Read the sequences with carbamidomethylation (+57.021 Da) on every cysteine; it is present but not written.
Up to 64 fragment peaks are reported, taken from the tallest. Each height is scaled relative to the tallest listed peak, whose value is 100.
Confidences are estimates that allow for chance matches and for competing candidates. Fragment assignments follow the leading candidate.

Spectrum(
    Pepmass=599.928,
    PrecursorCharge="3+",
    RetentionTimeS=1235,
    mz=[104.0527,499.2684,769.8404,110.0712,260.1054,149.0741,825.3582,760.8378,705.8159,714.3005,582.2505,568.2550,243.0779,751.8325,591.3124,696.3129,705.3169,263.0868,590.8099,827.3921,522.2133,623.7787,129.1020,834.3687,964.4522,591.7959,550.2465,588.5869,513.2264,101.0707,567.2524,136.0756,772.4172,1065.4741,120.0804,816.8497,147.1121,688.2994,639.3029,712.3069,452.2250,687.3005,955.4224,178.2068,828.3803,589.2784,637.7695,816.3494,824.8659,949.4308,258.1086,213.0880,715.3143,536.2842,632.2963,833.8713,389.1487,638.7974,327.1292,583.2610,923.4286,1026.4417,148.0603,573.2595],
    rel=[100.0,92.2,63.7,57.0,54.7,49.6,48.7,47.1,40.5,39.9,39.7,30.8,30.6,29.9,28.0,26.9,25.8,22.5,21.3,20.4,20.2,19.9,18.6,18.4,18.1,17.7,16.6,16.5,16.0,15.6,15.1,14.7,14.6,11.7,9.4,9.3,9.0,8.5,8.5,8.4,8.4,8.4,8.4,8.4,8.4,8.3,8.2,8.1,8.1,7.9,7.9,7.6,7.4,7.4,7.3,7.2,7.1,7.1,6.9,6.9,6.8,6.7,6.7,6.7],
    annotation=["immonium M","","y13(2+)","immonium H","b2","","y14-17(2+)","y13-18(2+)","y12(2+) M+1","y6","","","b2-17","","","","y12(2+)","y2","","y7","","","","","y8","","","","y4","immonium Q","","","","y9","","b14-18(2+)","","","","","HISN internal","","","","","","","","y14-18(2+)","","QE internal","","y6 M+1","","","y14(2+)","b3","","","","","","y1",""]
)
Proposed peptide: MQESQETHISNHLDE
Estimated probability: 0.99
Alternatives: -
Elemental formula: C72H112N22O30S
Intensity explained: 50%
Cleavages seen: 10 of 14
Peptide ends: one end was not made by the enzyme

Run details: Instrument and fragmentation method: Orbitrap Fusion ETD, HCD. These are synthetic peptides, not a digest.